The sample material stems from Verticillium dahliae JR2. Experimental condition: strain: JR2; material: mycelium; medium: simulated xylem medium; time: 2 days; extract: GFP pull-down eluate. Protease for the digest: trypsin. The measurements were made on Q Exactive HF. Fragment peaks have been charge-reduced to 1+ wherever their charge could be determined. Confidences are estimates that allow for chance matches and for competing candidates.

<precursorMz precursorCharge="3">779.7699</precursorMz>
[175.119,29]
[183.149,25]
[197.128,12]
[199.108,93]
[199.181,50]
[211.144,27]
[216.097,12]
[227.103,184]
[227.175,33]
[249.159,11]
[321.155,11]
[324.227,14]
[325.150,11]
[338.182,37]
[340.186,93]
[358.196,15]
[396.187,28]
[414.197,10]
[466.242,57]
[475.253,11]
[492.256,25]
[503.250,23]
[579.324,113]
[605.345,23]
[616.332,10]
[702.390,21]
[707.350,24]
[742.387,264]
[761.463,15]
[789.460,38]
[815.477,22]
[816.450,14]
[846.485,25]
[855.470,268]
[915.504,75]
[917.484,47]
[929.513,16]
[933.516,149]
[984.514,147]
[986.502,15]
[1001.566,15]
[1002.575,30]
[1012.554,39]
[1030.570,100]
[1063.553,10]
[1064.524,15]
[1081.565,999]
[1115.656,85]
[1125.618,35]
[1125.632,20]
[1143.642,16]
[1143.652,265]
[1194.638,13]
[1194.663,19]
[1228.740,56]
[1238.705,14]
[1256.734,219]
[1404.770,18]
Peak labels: 175.12 -> y(1) +R; 338.18 -> y(2) +Y; 466.24 -> y(3) +Q; 579.32 -> y(4) +L; 742.39 -> y(5) +Y; 855.47 -> y(6) +L; 984.51 -> y(7) +E; 1081.57 -> y(8) +P; 227.18 -> b(2) +LL; 789.46 -> b(7); 846.49 -> b(8) +G; 933.52 -> b(9) +S; 1030.57 -> b(10) +P; 1143.65 -> b(11) +L; 1256.73 -> b(12) +L; 321.16 -> y(2)-17; 1063.55 -> y(8)-18; 915.50 -> b(9)-18; 1012.55 -> b(10)-18; 1125.63 -> b(11)-18; 199.18 -> a(2); 761.46 -> a(7); 1002.58 -> a(10); 1115.66 -> a(11); 1228.74 -> a(12); 183.15 -> int(PL-28); 199.11 -> int(PE-28); 211.14 -> int(PL); 216.10 -> int(TN); 227.10 -> int(PE); 324.23 -> int(PLL); 340.19 -> int(LPE); 492.26 -> int(PLHGS); 503.25 -> int(PELY); 616.33 -> int(PELYL)
Candidates: {"LLTNPLHGSPLLPELYLQYR": "99%"}
Theoretical neutral mass: 2336.2893 Da; Mass error: -0.6 ppm; Intensity explained: 90%; Neutral mass: 2336.288 Da; Residues whose order the peaks leave open: T3-H7